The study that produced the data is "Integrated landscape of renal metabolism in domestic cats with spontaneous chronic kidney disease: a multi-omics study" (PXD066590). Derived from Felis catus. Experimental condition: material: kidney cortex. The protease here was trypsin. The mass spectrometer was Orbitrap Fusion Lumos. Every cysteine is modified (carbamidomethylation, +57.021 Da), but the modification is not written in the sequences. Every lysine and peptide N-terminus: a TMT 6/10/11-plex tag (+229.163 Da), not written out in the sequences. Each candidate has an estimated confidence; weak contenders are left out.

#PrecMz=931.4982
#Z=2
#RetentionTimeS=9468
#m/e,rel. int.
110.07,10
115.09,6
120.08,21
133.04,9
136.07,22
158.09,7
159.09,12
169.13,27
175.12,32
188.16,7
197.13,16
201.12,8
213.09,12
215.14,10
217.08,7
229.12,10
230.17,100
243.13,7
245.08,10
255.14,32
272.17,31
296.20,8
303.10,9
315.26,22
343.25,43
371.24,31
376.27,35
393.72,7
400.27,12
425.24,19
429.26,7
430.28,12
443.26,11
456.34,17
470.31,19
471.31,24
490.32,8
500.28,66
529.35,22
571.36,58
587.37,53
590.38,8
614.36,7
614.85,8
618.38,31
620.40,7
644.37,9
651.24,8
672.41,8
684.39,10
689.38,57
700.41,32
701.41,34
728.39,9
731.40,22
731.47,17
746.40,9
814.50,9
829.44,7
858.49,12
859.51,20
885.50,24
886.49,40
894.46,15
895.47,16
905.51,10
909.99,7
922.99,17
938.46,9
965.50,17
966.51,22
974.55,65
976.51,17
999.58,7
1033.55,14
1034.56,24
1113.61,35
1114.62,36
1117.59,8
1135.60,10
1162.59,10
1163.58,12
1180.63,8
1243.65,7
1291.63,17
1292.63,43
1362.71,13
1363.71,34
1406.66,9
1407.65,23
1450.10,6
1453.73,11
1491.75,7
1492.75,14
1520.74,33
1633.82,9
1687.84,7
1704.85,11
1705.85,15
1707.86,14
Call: LLDEWFTLDEVPR
Estimated probability: 99%
Modified residues: only the fixed ones
Formula: C84[13C]4H133N18[15N]O25
Calculated mass: 1860.9825 Da
Protein match: Extended synaptotagmin 2 (ESYT2, A0ABI7VRF6)
Residues: 402-414
Protein's organism: Felis catus
Marked peaks: {"imm F": 120.08, "y1-NH3": 158.09, "imm W": 159.09, "y1": 175.12, "tag ion": 230.17, "y2-NH3": 255.14, "y2": 272.17, "a1": 315.26, "b1": 343.25, "y3": 371.24, "b2": 456.34, "y4": 500.28, "b3": 571.36, "a4": 672.41, "b4": 700.41, "y6": 728.39, "y7": 829.44, "y8": 976.51, "b6": 1033.55, "y9": 1162.59, "y9 13C": 1163.58, "y10": 1291.63, "b9": 1362.71, "y11": 1406.66, "b10": 1491.75}
Further peaks fit a co-eluting peptide: TVVCPVIDIISADTLAYSSSPVVR (3+, m/z 931.17): b2 430.28, y4 470.31, b3 529.35, y6 644.37, b4 689.38, y7 731.40, b6 885.50, y8 894.46, y9 965.50, b8 1113.61